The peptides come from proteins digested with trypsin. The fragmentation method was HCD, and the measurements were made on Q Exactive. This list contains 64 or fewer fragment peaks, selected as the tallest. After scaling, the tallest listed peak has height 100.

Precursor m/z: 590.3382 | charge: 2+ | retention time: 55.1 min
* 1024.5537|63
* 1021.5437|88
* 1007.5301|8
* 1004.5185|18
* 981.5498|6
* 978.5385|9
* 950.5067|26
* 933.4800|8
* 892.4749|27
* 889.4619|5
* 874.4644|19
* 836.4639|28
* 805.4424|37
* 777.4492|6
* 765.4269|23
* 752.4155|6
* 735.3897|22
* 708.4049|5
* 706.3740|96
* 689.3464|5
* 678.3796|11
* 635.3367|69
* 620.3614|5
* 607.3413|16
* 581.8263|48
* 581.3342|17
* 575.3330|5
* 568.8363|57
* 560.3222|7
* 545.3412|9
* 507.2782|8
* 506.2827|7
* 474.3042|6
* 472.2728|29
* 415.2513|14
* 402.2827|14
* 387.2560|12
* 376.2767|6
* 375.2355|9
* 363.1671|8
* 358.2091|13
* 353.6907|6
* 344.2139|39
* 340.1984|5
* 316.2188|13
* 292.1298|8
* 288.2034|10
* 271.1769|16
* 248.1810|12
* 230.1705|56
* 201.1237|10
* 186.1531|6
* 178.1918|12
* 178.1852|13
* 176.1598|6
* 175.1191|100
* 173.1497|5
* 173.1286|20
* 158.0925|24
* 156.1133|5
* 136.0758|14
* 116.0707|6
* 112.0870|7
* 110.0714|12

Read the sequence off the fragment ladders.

For the precursor at m/z 590.3382 in charge state 2+, the neutral mass is 1178.662 Da.

The y ladder begins at 19.018 (water plus a proton) and is read from the C-terminus:
y1 175.1191: +156.1013 = R
y2 288.2034: +113.0843 = L/I
y3 375.2355: +87.0321 = S
y4 474.3042: +99.0687 = V
y5 545.3412: +71.0370 = A
y6 708.4049: +163.0637 = Y
y7 765.4269: +57.0220 = G
y8 836.4639: +71.0370 = A
Delta (MH+ - last y): 343.21 = N with the terminal +229.16

Stepping through the b ions from the N-terminus, beginning from a proton (1.007):
b1 344.2139: +343.2066 = N with the terminal +229.16
b2 415.2513: +71.0374 = A
b3 472.2728: +57.0215 = G
b4 635.3367: +163.0639 = Y
b5 706.3740: +71.0373 = A
b6 805.4424: +99.0684 = V
b7 892.4749: +87.0325 = S
What remains between the final b ion and the whole peptide (MH+, less water)? 269.18 = tentatively L/I + R, order unknown

The spectrum is assigned to (tmt)-NAGYAVSLR, calculated mass 1178.661 Da. Note that the steps do not separate L from I.

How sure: 0.99
Peak annotations: 175.1191: y1 | 706.3740: b5 | 635.3367: b4 | 230.1705: whole tag | 581.8263: p-NH3^2 | 344.2139: b1 | 805.4424: b6 | 472.2728: b3 | 836.4639: y8 | 892.4749: b7 | 158.0925: y1-NH3 | 765.4269: y7 | 173.1286: int SL-CO | 874.4644: b7-H2O | 581.3342: p-H2O^2 | 607.3413: a4 | 271.1769: y2-NH3 | 415.2513: b2 | 136.0758: imm Y | 358.2091: y3-NH3 | 316.2188: a1 | 387.2560: a2 | 678.3796: a5 | 288.2034: y2 | 201.1237: int SL | 545.3412: y5 | 375.2355: y3 | 292.1298: int AGY | 363.1671: int AGYA | 112.0870: imm R-NH3 | 474.3042: y4 | 777.4492: a6 | 708.4049: y6 | 689.3464: b5-NH3